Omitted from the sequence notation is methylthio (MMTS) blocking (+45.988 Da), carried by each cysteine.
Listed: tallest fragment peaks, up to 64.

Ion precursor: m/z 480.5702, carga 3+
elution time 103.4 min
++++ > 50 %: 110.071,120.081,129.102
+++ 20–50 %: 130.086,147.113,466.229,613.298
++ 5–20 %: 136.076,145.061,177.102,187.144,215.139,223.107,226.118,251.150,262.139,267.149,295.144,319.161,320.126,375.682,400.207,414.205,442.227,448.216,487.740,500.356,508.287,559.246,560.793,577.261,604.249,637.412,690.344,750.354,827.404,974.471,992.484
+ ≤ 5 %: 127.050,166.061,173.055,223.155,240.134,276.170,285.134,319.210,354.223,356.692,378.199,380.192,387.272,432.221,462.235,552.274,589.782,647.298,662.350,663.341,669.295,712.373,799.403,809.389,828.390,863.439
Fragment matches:
| m/z | ion |
|---|---|
| 110.071 | Imm-H |
| 120.081 | Imm-F |
| 129.102 | y1-18 |
| 130.086 | y1-17 |
| 145.061 | a2 |
| 147.113 | y1 |
| 173.055 | b2 |
| 223.155 | internal IH-28 |
| 251.150 | internal IH |
| 262.139 | y2 |
| 267.149 | internal FF-28 |
| 276.170 | internal FK |
| 285.134 | internal HF |
| 295.144 | internal FF |
| 319.161 | y3 |
| 320.126 | b3 |
| 375.682 | y6^2 |
| 380.192 | internal EIH |
| 414.205 | b7^2 |
| 432.221 | y7^2 |
| 442.227 | y11^3 |
| 448.216 | b4 |
| 462.235 | internal GFKE |
| 466.229 | y4 |
| 487.740 | b8^2 |
| 508.287 | internal KEIH |
| 559.246 | b5-18 |
| 560.793 | y9^2 |
| 577.261 | b5 |
| 589.782 | b10^2 |
| 613.298 | y5 |
| 647.298 | b11^2 |
| 662.350 | a6 |
| 690.344 | b6 |
| 750.354 | y6 |
| 799.403 | a7 |
| 809.389 | b7-18 |
| 827.404 | b7 |
| 863.439 | y7 |
| 974.471 | b8 |
| 992.484 | y8 |
Candidate: DGFKEIHFFGDK
Match confidence: 0.99
Modifications: none
Monoisotopic mass: 1438.6881 Da
Mass error: +0.5 ppm
Bond coverage: 11 of 11
Protein: Phosphomannomutase (SEC53, P07283)
Species: Saccharomyces cerevisiae
Residues whose order the peaks leave open: none

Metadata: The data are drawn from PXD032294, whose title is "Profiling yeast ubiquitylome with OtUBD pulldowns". The specimen is from Saccharomyces cerevisiae. The study tests an affinity resin built from a high-affinity ubiquitin-binding domain (OtUBD) for enriching ubiquitylated proteins from budding yeast lysates. One experiment compares OtUBD resin with a control resin under native and denaturing lysis. A second compares OtUBD-enriched ubiquitylomes of wild-type yeast with E3 ligase deletion strains (bre1Δ, pib1Δ) by label-free quantitation. The sample: material: whole cell lysate, affinity pulldown eluate; medium: YPD; time: mid-exponential phase. The proteins had been digested by trypsin. Instrument | Q Exactive.